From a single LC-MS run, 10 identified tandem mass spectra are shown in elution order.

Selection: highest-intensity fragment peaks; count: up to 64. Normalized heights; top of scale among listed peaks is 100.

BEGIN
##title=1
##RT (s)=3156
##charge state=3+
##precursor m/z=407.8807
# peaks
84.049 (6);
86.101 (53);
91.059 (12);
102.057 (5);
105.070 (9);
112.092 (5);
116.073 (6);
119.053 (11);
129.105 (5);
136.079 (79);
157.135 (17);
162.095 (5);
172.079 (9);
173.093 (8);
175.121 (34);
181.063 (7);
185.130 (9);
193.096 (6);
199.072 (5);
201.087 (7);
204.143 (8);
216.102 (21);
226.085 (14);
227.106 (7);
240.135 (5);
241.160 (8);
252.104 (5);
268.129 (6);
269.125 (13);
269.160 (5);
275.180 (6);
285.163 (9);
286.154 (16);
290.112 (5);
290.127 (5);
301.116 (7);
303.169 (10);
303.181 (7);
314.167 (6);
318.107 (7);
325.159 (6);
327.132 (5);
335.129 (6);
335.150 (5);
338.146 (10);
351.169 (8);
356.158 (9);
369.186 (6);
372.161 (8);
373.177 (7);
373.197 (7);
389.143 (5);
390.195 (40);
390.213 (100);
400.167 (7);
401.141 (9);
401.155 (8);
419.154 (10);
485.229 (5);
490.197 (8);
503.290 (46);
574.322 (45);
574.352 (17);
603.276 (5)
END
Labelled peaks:
175.121,y1 +R
303.181,y2 +Q
390.213,y3 +S
503.290,y4 +I
574.322,y5 +A
185.130,b2 +LA
314.167,b3 +E
485.229,b5 +NG
286.154,y2-17
373.177,y3-17
157.135,a2
301.116,int(ENG)
Best hit: LAENGYAISQR (confidence 99%)
Modifications: none; Matched intensity: 35%

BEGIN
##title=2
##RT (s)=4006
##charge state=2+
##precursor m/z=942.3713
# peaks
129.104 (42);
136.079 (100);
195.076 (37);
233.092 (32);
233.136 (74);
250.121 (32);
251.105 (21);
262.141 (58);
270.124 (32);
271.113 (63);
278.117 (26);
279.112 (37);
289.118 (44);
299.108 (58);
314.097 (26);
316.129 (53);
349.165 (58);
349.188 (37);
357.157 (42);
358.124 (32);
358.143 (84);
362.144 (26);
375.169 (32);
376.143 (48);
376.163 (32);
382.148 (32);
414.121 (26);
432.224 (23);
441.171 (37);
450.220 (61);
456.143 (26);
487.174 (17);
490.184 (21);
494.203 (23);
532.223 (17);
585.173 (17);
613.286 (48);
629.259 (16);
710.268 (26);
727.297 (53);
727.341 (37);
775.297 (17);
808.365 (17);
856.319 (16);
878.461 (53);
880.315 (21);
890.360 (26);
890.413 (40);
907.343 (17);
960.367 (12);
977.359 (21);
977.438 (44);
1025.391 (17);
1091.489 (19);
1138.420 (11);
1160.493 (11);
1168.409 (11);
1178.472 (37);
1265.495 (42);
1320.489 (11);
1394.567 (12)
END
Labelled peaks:
262.141,y2 +DK
450.220,y4 +TS
613.286,y5 +Y
977.438,y8 +SYN
1394.567,y12
375.169,b3 +NPY
490.184,b4 +D
907.343,b8
129.104,y1-18
1160.493,y10-18
195.076,b2-17
357.157,b3-18
358.143,b3-17
775.297,b7-18
977.359,b9-17
289.118,int(SSN)
Best hit: NPYDESSNSYNYTSDK (confidence 90%)
Modifications: none; Matched intensity: 29%

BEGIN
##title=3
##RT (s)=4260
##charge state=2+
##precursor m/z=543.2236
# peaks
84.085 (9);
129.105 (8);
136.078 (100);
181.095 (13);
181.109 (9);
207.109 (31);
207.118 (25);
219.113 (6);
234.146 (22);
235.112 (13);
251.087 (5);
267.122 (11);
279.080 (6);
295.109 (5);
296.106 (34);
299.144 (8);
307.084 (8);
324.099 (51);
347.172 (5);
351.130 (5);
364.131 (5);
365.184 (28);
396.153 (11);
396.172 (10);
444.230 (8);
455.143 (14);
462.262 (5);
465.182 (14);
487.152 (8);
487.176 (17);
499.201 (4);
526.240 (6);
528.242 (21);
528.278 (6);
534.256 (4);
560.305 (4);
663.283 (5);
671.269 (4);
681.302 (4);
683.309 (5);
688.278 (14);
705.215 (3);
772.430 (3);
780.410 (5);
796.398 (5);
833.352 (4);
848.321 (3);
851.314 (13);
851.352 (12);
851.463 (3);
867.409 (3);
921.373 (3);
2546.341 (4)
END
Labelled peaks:
234.146,y2 +SK
365.184,y3 +M
528.242,y4 +Y
688.278,y5 +C[Carbamidomethyl]
851.352,y6 +Y
235.112,b2 +AY
347.172,y3-18
499.201,y7-17(2+)
207.109,a2
455.143,int(C[Carbamidomethyl]YM)
136.078,Imm-Y
Best hit: AYYC[Carbamidomethyl]YMSK (confidence 99%)
Modifications: carbamidomethylation on C4; Matched intensity: 42%; Source protein: Glutamate--tRNA ligase 1 (gltX1, P96551)

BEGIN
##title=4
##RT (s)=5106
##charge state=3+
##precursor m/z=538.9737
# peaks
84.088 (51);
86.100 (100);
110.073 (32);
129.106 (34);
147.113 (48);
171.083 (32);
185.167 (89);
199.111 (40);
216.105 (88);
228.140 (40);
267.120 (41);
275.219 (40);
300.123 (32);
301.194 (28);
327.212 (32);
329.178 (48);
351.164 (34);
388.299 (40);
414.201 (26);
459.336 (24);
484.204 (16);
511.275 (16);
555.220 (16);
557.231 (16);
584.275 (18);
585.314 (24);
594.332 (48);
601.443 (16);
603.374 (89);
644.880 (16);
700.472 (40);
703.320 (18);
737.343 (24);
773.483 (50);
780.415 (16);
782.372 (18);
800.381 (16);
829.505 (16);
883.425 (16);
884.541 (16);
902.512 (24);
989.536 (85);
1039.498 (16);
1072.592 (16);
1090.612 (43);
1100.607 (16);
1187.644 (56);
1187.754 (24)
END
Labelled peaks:
147.113,y1 +K
388.299,y3 +IK
459.336,y4 +A
603.374,y6 +SG
773.483,y8 +GI
1090.612,y11 +TSE
1187.644,y12 +P
594.332,y12(2+)
1072.592,y11-18
185.167,a2
414.201,int(NTPT)
Best hit: VINTPTSEGISGAIKK (confidence 90%)
Modifications: none; Matched intensity: 31%; Source protein: Cysteine synthase (cysM, P56067)

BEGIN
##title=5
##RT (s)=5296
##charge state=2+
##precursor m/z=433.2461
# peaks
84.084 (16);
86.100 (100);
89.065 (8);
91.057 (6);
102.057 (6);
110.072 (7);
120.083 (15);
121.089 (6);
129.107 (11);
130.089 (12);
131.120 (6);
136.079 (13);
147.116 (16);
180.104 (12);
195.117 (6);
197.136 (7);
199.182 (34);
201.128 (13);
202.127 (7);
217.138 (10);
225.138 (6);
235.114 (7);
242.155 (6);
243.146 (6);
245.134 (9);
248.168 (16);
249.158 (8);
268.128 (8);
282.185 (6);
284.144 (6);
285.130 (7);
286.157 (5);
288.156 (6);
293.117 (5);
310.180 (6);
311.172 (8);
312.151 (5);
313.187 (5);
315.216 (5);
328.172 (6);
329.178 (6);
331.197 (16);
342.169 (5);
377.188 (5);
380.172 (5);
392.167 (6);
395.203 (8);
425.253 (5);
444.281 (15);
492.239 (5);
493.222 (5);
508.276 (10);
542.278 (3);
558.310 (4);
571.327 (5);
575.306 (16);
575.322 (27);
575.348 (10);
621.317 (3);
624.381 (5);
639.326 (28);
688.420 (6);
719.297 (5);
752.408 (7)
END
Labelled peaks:
147.116,y1 +K
395.203,y3 +M[Oxidation]T
508.276,y4 +L
639.326,y5 +M
752.408,y6 +I
130.089,y1-17
377.188,y3-18
621.317,y5-18
199.182,a2
Best hit: LIMLM[Oxidation]TK (confidence 98%)
Modifications: oxidation on M5; Matched intensity: 19%; Source protein: Aspartate--tRNA(Asp/Asn) ligase (aspS, P56459)

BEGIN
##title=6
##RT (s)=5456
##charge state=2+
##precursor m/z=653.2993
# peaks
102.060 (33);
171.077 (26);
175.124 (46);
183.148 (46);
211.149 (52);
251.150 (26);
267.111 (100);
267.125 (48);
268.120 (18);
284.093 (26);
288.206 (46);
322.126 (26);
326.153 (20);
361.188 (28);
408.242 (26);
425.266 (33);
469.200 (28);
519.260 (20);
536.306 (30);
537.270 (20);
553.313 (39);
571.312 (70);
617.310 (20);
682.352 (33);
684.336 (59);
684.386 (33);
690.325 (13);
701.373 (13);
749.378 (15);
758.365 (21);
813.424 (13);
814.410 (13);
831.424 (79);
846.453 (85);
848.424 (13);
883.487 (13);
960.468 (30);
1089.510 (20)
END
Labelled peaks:
288.206,y2 +LR
425.266,y3 +H
553.313,y4 +Q
831.424,y6 +FM
960.468,y7 +E
1089.510,y8 +E
408.242,y3-17
814.410,y6-17
Best hit: ESEEFMQHLR (confidence 99%)
Modifications: none; Matched intensity: 22%

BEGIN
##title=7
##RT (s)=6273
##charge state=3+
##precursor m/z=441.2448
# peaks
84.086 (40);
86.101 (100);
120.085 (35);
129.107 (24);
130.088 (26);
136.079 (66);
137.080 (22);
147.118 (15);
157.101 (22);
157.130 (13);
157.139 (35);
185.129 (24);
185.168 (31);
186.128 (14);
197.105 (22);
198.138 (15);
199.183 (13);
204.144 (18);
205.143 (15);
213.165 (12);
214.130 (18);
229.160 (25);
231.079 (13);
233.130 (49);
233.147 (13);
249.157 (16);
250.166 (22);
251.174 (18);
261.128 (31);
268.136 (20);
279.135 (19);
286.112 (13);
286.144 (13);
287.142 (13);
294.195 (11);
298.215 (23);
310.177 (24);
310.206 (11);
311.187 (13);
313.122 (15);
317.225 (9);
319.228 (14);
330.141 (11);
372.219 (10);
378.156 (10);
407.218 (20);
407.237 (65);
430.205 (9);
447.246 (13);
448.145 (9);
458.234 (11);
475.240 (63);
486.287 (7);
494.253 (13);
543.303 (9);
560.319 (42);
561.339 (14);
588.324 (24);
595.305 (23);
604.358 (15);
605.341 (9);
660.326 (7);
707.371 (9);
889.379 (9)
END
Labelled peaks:
310.177,y2 +YK
407.237,y3 +P
494.253,y4 +S
595.305,y5 +T
185.129,b2 +AL
298.215,b3 +L
130.088,y1-17
Best hit: ALLVNDTTSPYK (confidence 90%)
Modifications: none; Matched intensity: 14%; Source protein: Fucosyltransferase (RGC53_05405, A0AAW8XIP6)

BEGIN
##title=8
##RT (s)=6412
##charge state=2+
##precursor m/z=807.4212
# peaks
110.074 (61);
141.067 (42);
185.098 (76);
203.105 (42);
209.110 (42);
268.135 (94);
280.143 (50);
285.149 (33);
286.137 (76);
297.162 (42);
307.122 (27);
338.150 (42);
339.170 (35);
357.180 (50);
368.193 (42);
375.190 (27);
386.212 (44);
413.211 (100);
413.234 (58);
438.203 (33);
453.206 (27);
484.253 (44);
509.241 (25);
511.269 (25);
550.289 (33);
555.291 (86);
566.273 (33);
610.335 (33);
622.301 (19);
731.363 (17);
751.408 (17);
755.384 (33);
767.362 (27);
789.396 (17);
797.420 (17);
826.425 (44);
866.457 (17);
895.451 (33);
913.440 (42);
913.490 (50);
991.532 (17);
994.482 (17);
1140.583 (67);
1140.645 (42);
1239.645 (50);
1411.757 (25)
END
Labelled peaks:
413.211,y3 +HEK
484.253,y4 +A
555.291,y5 +A
913.490,y9
1140.583,y11 +NL
1239.645,y12 +V
1411.757,y14 +TA
203.105,b2 +TT
375.190,b4 +TA
895.451,y9-18
286.137,b3-18
357.180,b4-18
280.143,int(AAH)
338.150,int(AHE)
Best hit: TTTAVNLSASLAAHEK (confidence 90%)
Modifications: none; Matched intensity: 40%; Source protein: Sporulation initiation inhibitor Soj (AA973_05090, A0A1A9HAG9)

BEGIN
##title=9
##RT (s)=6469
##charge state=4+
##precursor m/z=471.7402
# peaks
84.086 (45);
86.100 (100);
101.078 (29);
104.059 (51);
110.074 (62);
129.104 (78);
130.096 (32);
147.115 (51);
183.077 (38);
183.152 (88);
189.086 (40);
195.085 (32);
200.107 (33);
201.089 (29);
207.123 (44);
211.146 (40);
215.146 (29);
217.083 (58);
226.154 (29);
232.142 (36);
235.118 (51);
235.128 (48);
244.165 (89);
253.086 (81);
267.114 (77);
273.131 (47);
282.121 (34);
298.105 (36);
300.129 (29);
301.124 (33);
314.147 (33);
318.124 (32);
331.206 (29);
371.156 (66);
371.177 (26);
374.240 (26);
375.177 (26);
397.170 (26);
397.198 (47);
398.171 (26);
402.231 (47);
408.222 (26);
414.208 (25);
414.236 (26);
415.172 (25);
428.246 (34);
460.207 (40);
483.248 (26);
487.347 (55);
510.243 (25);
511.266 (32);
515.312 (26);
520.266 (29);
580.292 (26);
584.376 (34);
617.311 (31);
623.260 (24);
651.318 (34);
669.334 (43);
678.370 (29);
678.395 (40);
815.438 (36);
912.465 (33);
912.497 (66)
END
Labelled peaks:
147.115,y1 +K
244.165,y2 +P
402.231,y4 +SA
515.312,y5 +I
678.370,y6 +Y
815.438,y7 +H
408.222,y7(2+)
912.497,y8 +P
217.083,b2 +TD
318.124,b3 +T
226.154,y2-18
397.170,b4-18
189.086,a2
414.208,int(HYI)
511.266,int(PHYI)
669.334,int(PHYISA)
110.074,Imm-H
Best hit: TDTPIMAQNPHYISAPK (confidence 99%)
Modifications: none; Matched intensity: 27%; Source protein: NADH-quinone oxidoreductase subunit D (nuoD, O25853)

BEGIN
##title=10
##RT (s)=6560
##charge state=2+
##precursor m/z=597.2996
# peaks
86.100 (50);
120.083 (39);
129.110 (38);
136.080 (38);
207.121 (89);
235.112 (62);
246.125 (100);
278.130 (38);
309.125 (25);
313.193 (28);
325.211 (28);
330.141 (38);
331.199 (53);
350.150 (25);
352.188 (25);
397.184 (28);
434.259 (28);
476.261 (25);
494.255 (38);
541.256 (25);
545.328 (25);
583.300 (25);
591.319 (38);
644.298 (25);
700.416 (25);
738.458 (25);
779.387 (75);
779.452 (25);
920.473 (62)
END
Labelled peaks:
331.199,y3 +PSK
494.255,y4 +Y
591.319,y5 +P
920.473,y8 +LTD
313.193,y3-18
246.125,a2
Best hit: C[Carbamidomethyl]ILTDPYPSK (confidence 90%)
Modifications: carbamidomethylation on C1; Matched intensity: 28%

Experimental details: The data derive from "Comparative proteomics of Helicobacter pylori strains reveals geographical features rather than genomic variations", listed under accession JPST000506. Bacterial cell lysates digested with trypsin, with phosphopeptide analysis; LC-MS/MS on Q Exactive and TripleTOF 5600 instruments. Protease used: trypsin.